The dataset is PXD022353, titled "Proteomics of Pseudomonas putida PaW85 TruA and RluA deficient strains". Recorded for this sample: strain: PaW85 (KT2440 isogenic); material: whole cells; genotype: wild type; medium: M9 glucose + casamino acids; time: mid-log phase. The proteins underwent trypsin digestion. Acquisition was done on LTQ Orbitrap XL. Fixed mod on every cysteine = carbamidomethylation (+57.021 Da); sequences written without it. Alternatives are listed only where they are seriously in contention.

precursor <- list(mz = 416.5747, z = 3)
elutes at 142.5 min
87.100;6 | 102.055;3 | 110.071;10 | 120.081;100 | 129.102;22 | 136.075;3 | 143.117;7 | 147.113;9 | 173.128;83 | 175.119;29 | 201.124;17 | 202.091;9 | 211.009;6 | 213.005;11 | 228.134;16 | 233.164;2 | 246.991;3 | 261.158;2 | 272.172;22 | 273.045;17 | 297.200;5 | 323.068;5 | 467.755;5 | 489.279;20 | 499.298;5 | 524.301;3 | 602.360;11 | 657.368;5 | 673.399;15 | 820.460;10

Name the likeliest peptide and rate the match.
SLINFAIGKER (confidence 99%)

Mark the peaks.
F immonium = 120.08; a2 = 173.13; y1 = 175.12; y4 = 489.28; b2 = 201.12; IN internal = 228.13; y6 = 673.40; y5 = 602.36; y7 = 820.46; y8²⁺ = 467.76; y9²⁺ = 524.30; E immonium = 102.06

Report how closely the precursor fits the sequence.
The error is -0.9 ppm, given a calculated m/z of 416.5751.

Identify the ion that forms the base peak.
The ion F immonium gives the peak at m/z 120.081; it corresponds to the immonium ion of phenylalanine.